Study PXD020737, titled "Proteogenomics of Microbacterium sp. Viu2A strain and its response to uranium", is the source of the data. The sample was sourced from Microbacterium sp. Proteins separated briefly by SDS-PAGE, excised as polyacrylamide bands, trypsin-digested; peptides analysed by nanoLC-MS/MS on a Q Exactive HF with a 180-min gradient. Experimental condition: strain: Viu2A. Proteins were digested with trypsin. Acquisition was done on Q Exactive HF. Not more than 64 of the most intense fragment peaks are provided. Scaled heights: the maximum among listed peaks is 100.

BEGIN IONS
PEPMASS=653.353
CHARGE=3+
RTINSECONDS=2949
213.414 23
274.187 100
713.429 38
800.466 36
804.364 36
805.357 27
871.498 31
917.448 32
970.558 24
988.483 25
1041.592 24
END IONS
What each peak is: [(274.187, "y2"), (713.429, "y6"), (800.466, "y7"), (804.364, "b7"), (871.498, "y8"), (917.448, "b8"), (970.558, "y9"), (988.483, "b9"), (1041.592, "y10")]
Best hit: RYNPDGTIAVASPVKDVR
Match confidence: 90%
Close rivals: n/a
Theoretical neutral mass: 1957.0381 Da
Neutral mass: 1957.037 Da
Stretches of unproven order: R1-T7, P13-D16, V17-R18